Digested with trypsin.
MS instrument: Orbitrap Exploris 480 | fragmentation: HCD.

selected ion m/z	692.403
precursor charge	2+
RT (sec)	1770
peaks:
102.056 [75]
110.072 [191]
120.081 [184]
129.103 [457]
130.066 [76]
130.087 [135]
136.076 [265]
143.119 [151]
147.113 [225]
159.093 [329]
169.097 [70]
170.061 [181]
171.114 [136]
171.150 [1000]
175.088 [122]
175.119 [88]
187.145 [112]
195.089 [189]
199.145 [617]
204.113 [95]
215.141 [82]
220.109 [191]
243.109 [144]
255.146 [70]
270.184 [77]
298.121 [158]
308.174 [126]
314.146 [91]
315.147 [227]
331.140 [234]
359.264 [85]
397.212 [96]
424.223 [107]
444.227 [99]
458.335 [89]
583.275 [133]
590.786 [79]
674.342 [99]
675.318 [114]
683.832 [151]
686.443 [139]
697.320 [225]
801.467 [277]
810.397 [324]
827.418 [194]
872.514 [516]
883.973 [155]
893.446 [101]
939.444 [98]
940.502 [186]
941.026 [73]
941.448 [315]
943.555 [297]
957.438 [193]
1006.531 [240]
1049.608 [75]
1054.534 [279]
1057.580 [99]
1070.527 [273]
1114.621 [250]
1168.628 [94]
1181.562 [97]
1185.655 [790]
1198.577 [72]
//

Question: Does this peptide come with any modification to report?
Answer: No, none.

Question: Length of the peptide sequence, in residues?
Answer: 14 amino acid residues.

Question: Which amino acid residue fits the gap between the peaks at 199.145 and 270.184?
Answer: The distance between the peaks is 71.039, which fits the residue mass of alanine (A), 71.037.

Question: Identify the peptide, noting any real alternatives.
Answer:
1. VVAGNAADLDVLVK: confident

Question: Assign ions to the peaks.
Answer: 129.103 -> y1-H2O; 130.087 -> y1-NH3; 147.113 -> y1; 171.150 -> a2; 199.145 -> b2; 243.109 -> internal AGN; 270.184 -> b3; 314.146 -> internal AGNA; 359.264 -> y3; 424.223 -> b5-NH3; 458.335 -> y4; 686.443 -> y6; 801.467 -> y7; 872.514 -> y8; 943.555 -> y9; 1057.580 -> y10; 1114.621 -> y11; 1168.628 -> y12-NH3; 1185.655 -> y12
Looks chimeric with: WQIM[+15.9949]INGESYK/2 at m/z 692.83, with 315.147 -> b2; 397.212 -> y3; 583.275 -> y5; 697.320 -> y6; 957.438 -> y8; 1070.527 -> y9; 1198.577 -> y10